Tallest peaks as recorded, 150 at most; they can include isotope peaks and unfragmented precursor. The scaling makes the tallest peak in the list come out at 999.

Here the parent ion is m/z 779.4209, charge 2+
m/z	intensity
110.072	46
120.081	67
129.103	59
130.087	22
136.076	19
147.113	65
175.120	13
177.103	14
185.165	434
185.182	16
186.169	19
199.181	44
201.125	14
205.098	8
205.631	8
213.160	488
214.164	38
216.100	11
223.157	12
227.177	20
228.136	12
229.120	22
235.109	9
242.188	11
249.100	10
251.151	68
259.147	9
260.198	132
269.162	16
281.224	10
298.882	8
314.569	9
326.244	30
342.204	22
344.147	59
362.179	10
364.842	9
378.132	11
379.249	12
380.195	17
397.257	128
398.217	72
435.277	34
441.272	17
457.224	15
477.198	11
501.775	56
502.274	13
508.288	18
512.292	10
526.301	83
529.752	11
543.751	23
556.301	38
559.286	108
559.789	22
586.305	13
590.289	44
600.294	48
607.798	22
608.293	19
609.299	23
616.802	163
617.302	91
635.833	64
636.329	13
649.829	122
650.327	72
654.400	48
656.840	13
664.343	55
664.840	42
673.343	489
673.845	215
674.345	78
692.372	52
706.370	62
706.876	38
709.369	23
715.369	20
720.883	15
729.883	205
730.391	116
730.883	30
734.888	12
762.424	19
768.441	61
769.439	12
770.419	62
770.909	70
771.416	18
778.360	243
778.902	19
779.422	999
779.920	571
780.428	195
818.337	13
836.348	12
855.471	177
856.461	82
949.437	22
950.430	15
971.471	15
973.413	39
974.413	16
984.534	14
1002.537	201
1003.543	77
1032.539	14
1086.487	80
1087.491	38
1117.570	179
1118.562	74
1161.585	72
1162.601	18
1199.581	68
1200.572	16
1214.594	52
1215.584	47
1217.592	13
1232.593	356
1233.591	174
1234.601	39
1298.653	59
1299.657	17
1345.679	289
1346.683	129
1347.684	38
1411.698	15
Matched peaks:
779.422	parent(2+)
779.920	parent(2+)+i
673.343	y11(2+)
213.160	b2
185.165	a2
1232.593	y10
1345.679	y11
673.845	y11(2+)+i
729.883	y12(2+)
1002.537	y8
780.428	parent(2+)+2i
1117.570	y9
855.471	y7
1233.591	y10+i
616.802	y10(2+)
260.198	y2
1346.683	y11+i
397.257	y3
649.829	b11(2+)
730.391	y12(2+)+i
559.286	y9(2+)
617.302	y10(2+)+i
526.301	y4
674.345	y11(2+)+2i
1003.543	y8+i
650.327	b11(2+)+i
1161.585	b10
770.909	parent-NH3(2+)
251.151	int(HL)
120.081	imm(F)
147.113	y1
706.370	b12(2+)
770.419	parent-H2O(2+)
768.441	y6
129.103	y1-H2O
344.147	int(IDD)
1298.653	b11
501.775	y8(2+)
664.343	y11-H2O(2+)
1214.594	y10-H2O
654.400	y5
110.072	imm(H)
199.181	int(LI-CO)
664.840	y11-H2O(2+)+i
1234.601	y10+2i
1347.684	y11+2i
214.164	b2+i
556.301	b5
706.876	b12(2+)+i
326.244	b3
607.798	y10-H2O(2+)
559.789	y9(2+)+i
130.087	y1-NH3
229.120	int(ID)
342.204	int(LID)
227.177	int(LI)
186.169	a2+i
771.416	parent-NH3(2+)+i
508.288	y4-H2O
441.272	b4
1299.657	b11+i
380.195	int(EHL)
720.883	y12-H2O(2+)
201.125	int(ID-CO)
1032.539	b9
984.534	y8-H2O
502.274	y8(2+)+i
769.439	y6+i
379.249	y3-H2O
223.157	int(HL-CO)
378.132	int(DDF)
242.188	y2-H2O
235.109	int(FS)
Proposed peptide: VLIDDFSNKEHLK
Est. probability: 99%
Calculated monoisotopic mass: 1556.8199 Da; Mass error: +4.7 ppm; Share of listed intensity explained: 83%; Backbone bonds with an ion: 12 of 12; Source protein: N-acetylgalactosaminyltransferase 7 (GALNT7, Q86SF2); Location: 243-255; Order not shown by the fragments: none

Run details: The biological source of the sample is Homo sapiens. Peptides were fragmented with HCD.